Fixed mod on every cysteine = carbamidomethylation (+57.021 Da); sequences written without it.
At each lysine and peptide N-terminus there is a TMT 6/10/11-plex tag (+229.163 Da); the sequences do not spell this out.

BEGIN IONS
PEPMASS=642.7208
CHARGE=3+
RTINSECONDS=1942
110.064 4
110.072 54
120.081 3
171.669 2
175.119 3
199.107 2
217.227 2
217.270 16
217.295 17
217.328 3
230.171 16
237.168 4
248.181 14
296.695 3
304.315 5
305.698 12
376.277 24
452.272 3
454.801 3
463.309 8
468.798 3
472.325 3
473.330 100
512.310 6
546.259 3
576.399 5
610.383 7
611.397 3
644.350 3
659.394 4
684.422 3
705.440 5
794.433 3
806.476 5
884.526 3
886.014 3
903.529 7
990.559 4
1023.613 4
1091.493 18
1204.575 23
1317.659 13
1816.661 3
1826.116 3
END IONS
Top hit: RAPSPVVSPTELSK (0.99)
Modifications: only the fixed ones; Formula: C80[13C]8H150N20[15N]2O25; Mass error: +2.8 ppm; Explained intensity: 21%; Bond coverage: 7 of 13; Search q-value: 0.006; Neutral mass: 1925.141 Da; Order not fixed by the main ion series: R1-V7
Labelled peaks:
- 230.171: tag ion
- 376.277: y1
- 452.272: y6++
- 463.309: y2
- 468.798: b7++
- 512.310: b8++
- 576.399: y3
- 705.440: y4
- 806.476: y5
- 903.529: y6
- 990.559: y7
- 1023.613: b8

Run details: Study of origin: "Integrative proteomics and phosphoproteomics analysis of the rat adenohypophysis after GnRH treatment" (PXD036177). The sample was obtained from Rattus norvegicus. The sample: material: adenohypophysis; multiplexed conditions: negative control and GnRH (gonadorelin) treated. The proteins had been digested by trypsin. Fragmentation by HCD; spectra measured on Q Exactive HF.